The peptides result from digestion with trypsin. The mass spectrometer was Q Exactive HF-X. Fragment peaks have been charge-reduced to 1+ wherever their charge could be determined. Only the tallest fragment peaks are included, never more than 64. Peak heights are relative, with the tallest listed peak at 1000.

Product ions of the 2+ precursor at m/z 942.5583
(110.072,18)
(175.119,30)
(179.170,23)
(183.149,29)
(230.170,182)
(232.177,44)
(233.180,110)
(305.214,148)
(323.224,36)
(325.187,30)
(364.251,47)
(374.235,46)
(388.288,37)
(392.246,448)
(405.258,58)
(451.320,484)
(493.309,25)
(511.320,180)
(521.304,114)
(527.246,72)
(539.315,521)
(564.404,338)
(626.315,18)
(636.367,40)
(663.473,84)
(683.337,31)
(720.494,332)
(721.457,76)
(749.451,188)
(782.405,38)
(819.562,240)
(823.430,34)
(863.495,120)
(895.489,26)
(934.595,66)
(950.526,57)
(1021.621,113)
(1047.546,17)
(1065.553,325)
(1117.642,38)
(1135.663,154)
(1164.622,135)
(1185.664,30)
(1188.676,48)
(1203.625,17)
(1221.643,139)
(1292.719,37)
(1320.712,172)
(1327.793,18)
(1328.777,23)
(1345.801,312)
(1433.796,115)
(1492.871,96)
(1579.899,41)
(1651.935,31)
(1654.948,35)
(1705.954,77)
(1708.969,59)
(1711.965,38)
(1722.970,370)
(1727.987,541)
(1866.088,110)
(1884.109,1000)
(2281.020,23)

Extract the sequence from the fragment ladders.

The precursor ion at m/z 942.5583 carries charge 2+, so its neutral mass is 1883.102 Da.

y series, C-terminal residue first, counted from water plus a proton (19.018):
y1 451.320: +432.302 = K(+304.21)
y2 564.404: +113.084 = L/I
y3 663.473: +99.069 = V
y4 720.494: +57.021 = G
y5 819.562: +99.068 = V
y6 934.595: +115.033 = D
y7 1021.621: +87.026 = S
y8 1135.663: +114.042 = N
y10 1345.801: +210.138 = perhaps L/I + P (order unknown)
y11 1492.871: +147.070 = F
From the last y ion to the whole peptide (MH+): 391.24 = S with the terminal +304.21

b series, reading in from the N-terminus, initial value a proton (1.007):
b1 392.246: +391.239 = S with the terminal +304.21
b2 539.315: +147.069 = F
b3 636.367: +97.052 = P
b4 749.451: +113.084 = L/I
b5 863.495: +114.044 = N
b6 950.526: +87.031 = S
b7 1065.553: +115.027 = D
b8 1164.622: +99.069 = V
b9 1221.643: +57.021 = G
b10 1320.712: +99.069 = V
b11 1433.796: +113.084 = L/I
From the last b ion to the whole peptide (MH+ - H2O): 432.30 = K(+304.21)

Peptide matched to the spectrum: [TMTpro]-SFPINSDVGVLK[TMTpro], computed mass 1883.101 Da. Telling L from I takes more than these masses.

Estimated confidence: firm
Ions assigned:
451.320  y1
564.404  y2
663.473  y3
720.494  y4
819.562  y5
934.595  y6
1021.621  y7
1135.663  y8
1345.801  y10
1492.871  y11
392.246  b1
539.315  b2
636.367  b3
749.451  b4
863.495  b5
950.526  b6
1065.553  b7
1164.622  b8
1221.643  b9
1320.712  b10
1433.796  b11
1327.793  y10-H2O
1328.777  y10-NH3
521.304  b2-H2O
1047.546  b7-H2O
1203.625  b9-H2O
364.251  a1
721.457  a4
1292.719  a10
1884.109  p
325.187  internal PIN
527.246  internal PINSD
626.315  internal PINSDV
305.214  tag ion